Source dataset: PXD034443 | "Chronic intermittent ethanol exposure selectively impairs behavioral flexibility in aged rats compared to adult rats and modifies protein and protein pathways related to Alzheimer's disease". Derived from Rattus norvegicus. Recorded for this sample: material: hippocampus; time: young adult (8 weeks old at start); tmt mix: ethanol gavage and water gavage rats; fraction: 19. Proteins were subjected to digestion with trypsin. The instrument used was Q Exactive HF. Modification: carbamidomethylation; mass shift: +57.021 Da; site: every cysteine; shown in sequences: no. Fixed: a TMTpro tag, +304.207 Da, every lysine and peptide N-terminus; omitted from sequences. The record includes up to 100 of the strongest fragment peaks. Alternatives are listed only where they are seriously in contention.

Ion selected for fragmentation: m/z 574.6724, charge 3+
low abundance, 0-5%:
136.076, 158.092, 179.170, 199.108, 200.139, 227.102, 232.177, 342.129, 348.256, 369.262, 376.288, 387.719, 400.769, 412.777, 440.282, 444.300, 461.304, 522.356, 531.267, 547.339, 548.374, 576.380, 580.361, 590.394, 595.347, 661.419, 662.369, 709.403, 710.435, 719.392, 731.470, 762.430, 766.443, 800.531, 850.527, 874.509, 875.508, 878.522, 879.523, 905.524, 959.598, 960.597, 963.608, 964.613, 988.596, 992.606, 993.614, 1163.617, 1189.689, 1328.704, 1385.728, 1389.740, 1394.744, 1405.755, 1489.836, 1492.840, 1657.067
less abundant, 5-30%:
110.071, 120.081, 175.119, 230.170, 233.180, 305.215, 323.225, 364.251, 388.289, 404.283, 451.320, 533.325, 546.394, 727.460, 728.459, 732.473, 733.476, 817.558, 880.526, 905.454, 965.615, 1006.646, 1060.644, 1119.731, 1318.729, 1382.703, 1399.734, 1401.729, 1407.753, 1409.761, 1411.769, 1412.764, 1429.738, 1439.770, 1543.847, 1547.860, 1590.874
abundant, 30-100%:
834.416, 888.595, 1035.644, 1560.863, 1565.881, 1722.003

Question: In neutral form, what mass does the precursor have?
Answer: 1720.995 Da. Working: subtract the proton mass 1.00728 from the m/z, then multiply by 3.

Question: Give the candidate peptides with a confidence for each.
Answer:
  VEEGDAPIKR [99%]

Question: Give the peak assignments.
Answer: {"158.092": "y1-NH3", "175.119": "y1", "305.215": "cleaved tag", "376.288": "a1", "400.769": "y4-NH3 2+", "404.283": "b1", "533.325": "b2", "590.394": "y2-NH3", "595.347": "y8 2+", "662.369": "b3", "719.392": "b4", "800.531": "y4-NH3", "817.558": "y4", "834.416": "b5", "888.595": "y5", "905.454": "b6", "1060.644": "y7", "1189.689": "y8", "1318.729": "y9", "1722.003": "p"}